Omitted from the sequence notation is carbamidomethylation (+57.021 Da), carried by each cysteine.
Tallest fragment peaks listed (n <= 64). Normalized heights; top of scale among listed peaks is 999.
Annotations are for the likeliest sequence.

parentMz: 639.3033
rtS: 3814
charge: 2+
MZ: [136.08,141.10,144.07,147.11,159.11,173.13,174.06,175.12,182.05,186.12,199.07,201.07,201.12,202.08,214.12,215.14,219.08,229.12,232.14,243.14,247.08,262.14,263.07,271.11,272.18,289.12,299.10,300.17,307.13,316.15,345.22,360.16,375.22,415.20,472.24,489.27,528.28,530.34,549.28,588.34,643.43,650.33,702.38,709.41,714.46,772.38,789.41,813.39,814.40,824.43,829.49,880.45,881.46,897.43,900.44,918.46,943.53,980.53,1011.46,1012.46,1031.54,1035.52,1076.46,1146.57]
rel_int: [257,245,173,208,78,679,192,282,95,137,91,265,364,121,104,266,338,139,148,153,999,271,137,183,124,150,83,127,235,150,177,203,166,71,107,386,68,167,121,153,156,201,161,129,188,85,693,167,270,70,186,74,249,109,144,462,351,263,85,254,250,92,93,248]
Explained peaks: y1 (147.11), y2 (262.14), y3 (375.22), y4 (489.27), y5 (588.34), y6 (702.38), y7 (789.41), y8 (918.46), y9 (1031.54), y10 (1146.57), b2 (247.08), b3 (360.16), y4-NH3 (472.24), y7-NH3 (772.38), y8-H2O (900.44), a2 (219.08), int SNVN (415.20)
Peptide call: MDLESNVNLDK
ID confidence: high, 90%
Matched intensity: 37%
Protein match: Serpin domain-containing protein (100272177, A0A8R2LZA9)
Protein positions: 321-331
Taxon: Bombyx mori
Precursor neutral mass: 1276.592 Da
Order taken from the database: none

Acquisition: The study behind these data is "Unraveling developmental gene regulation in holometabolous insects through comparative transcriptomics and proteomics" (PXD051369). This sample is of Bombyx mori origin. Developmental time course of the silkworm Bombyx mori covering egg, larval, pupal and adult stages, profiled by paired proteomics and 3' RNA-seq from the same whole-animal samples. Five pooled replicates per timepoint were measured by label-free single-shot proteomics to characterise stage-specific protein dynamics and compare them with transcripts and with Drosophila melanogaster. Sample details: material: whole animal; time: pupa, day 3 post-pupation; stage: pupa. Digestion of the proteins employed trypsin. Note that the data were acquired on Orbitrap Exploris 480 with HCD fragmentation.